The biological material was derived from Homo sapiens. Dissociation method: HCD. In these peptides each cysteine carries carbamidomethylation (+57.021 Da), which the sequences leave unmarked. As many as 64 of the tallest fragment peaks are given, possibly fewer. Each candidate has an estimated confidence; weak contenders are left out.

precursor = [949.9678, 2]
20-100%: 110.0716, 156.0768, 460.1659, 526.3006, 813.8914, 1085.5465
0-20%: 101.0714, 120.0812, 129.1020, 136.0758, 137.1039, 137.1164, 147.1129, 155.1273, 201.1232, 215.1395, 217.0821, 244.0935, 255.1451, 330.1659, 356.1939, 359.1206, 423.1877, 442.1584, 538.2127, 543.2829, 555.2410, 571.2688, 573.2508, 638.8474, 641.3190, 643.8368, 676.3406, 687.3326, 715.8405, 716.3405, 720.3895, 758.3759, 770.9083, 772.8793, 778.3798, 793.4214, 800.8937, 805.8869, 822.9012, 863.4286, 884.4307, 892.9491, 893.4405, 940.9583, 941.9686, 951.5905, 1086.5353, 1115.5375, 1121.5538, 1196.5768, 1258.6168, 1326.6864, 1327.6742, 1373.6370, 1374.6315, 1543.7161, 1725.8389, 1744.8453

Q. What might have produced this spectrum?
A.
* DQDTLIQHGIHDGLTVH	0.99

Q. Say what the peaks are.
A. 156.0768 is y1 | 110.0716 is Imm-H | 813.8914 is b15-18^2+ | 460.1659 is b4 | 526.3006 is y5 | 1085.5465 is y10 | 255.1451 is y2 | 442.1584 is b4-18 | 244.0935 is b2 | 356.1939 is y3 | 1196.5768 is y11-17 | 555.2410 is b5-18 | 770.9083 is y14^2+ | 778.3798 is y7 | 573.2508 is b5 | 940.9583 is parent-18^2+ | 720.3895 is y13^2+ | 359.1206 is b3 | 641.3190 is y6 | 863.4286 is b16-18^2+ | 1374.6315 is b12 isotope | 1326.6864 is y12 | 1373.6370 is b12 | 687.3326 is b12^2+ | 1258.6168 is b11 | 543.2829 is y10^2+ | 215.1395 is int TL | 715.8405 is b13^2+ | 217.0821 is int DT | 201.1232 is int TV | 330.1659 is int DTL | 1121.5538 is b10 | 822.9012 is b15^2+ | 1725.8389 is b16-18 | 101.0714 is Imm-Q

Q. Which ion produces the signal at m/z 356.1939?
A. Assignment for m/z 356.1939: y3, i.e. the last 3 residues (TVH), charge 1+.

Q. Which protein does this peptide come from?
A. Ubiquilin-2 (UBQLN2, Q9UHD9), residues 83 to 99.

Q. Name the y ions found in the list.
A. y1, y2, y3, y5, y6, y7, y10, y12, y13 and y14.

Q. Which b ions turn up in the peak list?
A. b2, b3, b4, b5, b10, b11, b12, b13 and b15.